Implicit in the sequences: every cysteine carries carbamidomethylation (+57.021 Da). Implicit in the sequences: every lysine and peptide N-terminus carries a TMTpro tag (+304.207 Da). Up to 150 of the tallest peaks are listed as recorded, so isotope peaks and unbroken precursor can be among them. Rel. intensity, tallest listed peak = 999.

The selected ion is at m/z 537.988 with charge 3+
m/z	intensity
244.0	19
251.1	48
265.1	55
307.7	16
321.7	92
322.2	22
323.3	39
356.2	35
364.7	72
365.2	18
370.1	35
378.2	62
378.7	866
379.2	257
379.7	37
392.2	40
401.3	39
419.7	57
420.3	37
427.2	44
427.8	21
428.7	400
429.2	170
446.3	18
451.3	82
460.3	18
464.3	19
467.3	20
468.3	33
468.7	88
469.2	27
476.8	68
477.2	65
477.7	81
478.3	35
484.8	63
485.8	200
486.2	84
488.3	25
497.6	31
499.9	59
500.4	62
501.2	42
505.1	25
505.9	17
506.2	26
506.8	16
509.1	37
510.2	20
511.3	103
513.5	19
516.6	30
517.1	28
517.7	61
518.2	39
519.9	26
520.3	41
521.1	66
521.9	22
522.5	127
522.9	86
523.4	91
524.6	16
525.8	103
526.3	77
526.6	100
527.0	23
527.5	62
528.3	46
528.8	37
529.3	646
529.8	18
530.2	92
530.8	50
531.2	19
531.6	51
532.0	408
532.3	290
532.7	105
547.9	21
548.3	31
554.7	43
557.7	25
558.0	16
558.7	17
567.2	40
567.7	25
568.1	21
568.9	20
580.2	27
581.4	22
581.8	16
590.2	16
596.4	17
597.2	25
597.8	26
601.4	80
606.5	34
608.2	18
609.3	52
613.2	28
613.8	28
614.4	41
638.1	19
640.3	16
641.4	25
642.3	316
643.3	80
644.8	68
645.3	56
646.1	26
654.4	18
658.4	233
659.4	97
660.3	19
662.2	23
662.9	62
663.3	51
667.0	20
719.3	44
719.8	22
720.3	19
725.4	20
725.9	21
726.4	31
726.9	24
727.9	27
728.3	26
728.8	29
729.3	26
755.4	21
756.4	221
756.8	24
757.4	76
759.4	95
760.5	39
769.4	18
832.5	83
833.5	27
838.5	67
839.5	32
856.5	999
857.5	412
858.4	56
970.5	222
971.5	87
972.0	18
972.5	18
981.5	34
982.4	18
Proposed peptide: SHINPTGTVLLR
ID confidence: confident
PTMs: only the fixed ones; Molecular formula: C65[13C]7H123N19[15N]2O20; Monoisotopic mass: 1610.9429 Da; Matched intensity: 53%; Backbone bonds with an ion: 9 of 11; Precursor neutral mass: 1610.942 Da; Residues the ladder does not order: L10-R12
Identified fragments: 321.7 -> b3^2, 378.7 -> b4^2, 392.2 -> b1, 401.3 -> y3, 428.7 -> y8^2, 468.7 -> b6-H2O^2, 477.7 -> b6^2, 485.8 -> y9^2, 500.4 -> y4, 511.3 -> b2-H2O, 529.3 -> b2, 532.0 -> precursor-H2O^3, 601.4 -> y5, 614.4 -> a3, 642.3 -> b3, 643.3 -> b3+i, 658.4 -> y6, 659.4 -> y6+i, 756.4 -> b4, 759.4 -> y7, 760.5 -> y7+i, 856.5 -> y8, 857.5 -> y8+i, 970.5 -> y9, 971.5 -> y9+i

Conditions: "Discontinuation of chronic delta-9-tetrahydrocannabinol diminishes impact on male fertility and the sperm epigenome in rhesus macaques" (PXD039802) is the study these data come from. The sample was taken from Macaca mulatta. The sample: run type: fraction series; material: seminal fluid; mixed conditions: pre-THC, moderate THC, heavy THC and post-discontinuation samples plus pooled reference. Cleaved with trypsin. Spectrometer: Orbitrap Fusion. Fragments were measured at unit resolution, so match them within 0.5 m/z.